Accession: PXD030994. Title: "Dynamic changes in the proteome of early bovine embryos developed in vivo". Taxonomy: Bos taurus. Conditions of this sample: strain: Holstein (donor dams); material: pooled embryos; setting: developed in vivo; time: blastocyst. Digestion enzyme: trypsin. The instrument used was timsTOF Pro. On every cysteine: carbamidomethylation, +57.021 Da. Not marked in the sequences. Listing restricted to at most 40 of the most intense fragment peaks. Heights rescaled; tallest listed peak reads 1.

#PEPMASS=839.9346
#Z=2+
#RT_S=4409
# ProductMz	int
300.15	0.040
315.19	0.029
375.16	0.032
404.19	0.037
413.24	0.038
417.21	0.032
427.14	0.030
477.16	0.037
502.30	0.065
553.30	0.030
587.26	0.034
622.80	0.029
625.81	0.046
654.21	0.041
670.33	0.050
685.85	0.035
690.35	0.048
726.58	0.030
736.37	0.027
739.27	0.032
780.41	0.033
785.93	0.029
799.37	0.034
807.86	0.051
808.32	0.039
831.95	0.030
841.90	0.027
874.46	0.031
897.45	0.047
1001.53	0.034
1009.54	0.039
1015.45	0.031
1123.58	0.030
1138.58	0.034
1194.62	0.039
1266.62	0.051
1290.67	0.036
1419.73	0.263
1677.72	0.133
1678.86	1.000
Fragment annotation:
* 502.30 = y4
* 1009.54 = y8
* 1138.58 = y9
* 1266.62 = y10
* 300.15 = b3
* 413.24 = b4
* 670.33 = b6
* 1290.67 = b11
* 1678.86 = parent
Top hit: DALIQELQHELNQK, high, 90%
Elemental formula: C72H119N21O25
Precursor mass error: -8.3 ppm
Cleavages seen: 6 of 13
Protein: Kinesin-like protein KIF15 (KIF15, A0AAA9T2V7)
Protein positions: 1139-1152
Protein's organism: Bos taurus
Precursor neutral mass: 1677.855 Da
Stretches of unproven order: D1-L3, L7-E10, N12-K14